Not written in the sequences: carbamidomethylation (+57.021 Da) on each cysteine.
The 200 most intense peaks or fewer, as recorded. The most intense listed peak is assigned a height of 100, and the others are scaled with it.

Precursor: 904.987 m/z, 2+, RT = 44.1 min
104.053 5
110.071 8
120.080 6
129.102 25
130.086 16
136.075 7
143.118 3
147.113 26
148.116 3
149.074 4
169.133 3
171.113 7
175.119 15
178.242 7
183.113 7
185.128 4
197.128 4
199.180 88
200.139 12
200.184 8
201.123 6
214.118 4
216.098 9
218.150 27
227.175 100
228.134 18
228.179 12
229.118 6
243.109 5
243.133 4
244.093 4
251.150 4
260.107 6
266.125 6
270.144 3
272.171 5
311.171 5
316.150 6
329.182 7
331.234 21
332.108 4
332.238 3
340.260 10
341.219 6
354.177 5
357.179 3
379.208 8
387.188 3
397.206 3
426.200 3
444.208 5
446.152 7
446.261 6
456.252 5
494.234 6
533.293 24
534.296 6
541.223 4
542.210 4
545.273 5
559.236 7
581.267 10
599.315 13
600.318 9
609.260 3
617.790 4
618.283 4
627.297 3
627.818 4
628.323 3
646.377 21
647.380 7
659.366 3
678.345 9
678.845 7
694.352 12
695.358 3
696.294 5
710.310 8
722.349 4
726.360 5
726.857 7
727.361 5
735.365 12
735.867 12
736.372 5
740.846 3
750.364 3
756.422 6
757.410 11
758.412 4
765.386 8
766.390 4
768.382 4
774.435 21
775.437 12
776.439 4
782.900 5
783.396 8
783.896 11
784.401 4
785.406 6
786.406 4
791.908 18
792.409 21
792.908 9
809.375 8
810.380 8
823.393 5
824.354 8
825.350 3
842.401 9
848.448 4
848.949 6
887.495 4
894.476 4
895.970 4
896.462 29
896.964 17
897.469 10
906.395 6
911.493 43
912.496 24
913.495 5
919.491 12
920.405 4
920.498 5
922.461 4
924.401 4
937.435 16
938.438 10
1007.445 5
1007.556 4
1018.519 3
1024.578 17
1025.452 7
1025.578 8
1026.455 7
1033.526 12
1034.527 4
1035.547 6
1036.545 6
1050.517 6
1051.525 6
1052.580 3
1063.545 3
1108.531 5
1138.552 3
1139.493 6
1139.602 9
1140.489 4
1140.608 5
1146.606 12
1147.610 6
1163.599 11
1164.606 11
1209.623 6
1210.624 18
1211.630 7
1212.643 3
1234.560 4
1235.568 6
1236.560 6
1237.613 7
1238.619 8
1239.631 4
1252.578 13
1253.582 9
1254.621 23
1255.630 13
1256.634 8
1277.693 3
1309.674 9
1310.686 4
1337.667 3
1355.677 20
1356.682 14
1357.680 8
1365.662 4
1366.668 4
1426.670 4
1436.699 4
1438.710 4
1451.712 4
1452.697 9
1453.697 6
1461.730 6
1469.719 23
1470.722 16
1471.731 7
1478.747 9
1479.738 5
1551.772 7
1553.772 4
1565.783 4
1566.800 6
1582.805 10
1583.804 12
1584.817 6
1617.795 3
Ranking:
  LLLNTDDIHQISDLAK - 99%
Formula: C79H133N21O27
Monoisotopic mass: 1807.9680 Da
Order not fixed by the main ion series: none
Fragment ions:
110.071,Imm-H
129.102,y1-18
130.086,y1-17
147.113,y1
148.116,y1 isotope
185.128,LA internal
199.180,a2
200.139,y2-18
200.184,a2 isotope
201.123,y2-17
216.098,NT internal
218.150,y2
227.175,b2
228.134,LN internal
228.179,b2 isotope
229.118,DI internal
251.150,IH internal
266.125,HQ internal
311.171,LNT-18 internal
316.150,ISD internal
329.182,LNT internal
331.234,y3
332.108,TDD internal
332.238,y3 isotope
340.260,b3
341.219,LLN internal
379.208,IHQ internal
387.188,SDLA internal
444.208,LNTD internal
446.152,NTDD internal
446.261,y4
456.252,y8^2+
494.234,DIHQ internal
533.293,y5
534.296,y5 isotope
627.818,y11^2+
628.323,y11^2+ isotope
646.377,y6
647.380,y6 isotope
678.345,y12^2+
678.845,y12^2+ isotope
726.360,y13-18^2+
726.857,y13-17^2+
727.361,y13-17^2+ isotope
735.365,y13^2+
735.867,y13^2+ isotope
736.372,y13^2+ 2nd isotope
756.422,y7-18
757.410,y7-17
758.412,y7-17 isotope
768.382,b7-17
774.435,y7
775.437,y7 isotope
776.439,y7 2nd isotope
782.900,y14-18^2+
783.396,y14-17^2+
783.896,y14-17^2+ isotope
784.401,y14-17^2+ 2nd isotope
785.406,b7
786.406,b7 isotope
791.908,y14^2+
792.409,y14^2+ isotope
792.908,y14^2+ 2nd isotope
848.448,y15^2+
848.949,y15^2+ isotope
911.493,y8
912.496,y8 isotope
913.495,y8 2nd isotope
1007.556,y9-17
1018.519,b9-17
1024.578,y9
1025.578,y9 isotope
1035.547,b9
1036.545,b9 isotope
1139.602,y10
1140.608,y10 isotope
1163.599,b10
1164.606,b10 isotope
1237.613,y11-17
1238.619,y11-17 isotope
1239.631,y11-17 2nd isotope
1254.621,y11
1255.630,y11 isotope
1256.634,y11 2nd isotope
1337.667,y12-18
1355.677,y12
1356.682,y12 isotope
1357.680,y12 2nd isotope
1451.712,y13-18
1452.697,y13-17
1453.697,y13-17 isotope
1461.730,b13-17
1469.719,y13
1470.722,y13 isotope
1471.731,y13 2nd isotope
1478.747,b13
1565.783,y14-17
1582.805,y14
1583.804,y14 isotope
1584.817,y14 2nd isotope

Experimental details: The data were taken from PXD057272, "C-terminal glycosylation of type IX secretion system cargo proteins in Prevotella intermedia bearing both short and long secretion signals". Origin (species): Prevotella intermedia ATCC 25611 = DSM 20706. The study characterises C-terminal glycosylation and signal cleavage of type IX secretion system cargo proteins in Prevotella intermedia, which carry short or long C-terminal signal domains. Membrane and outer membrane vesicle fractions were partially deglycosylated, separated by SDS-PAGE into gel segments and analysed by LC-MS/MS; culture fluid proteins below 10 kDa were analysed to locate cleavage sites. Experimental condition: strain: ATCC 25611; medium: brain-heart infusion and tryptic soy broth with hemin, vitamin K and cysteine; time: 24 h growth. The proteins were cleaved with trypsin. Acquisition instrument: Orbitrap Fusion Lumos.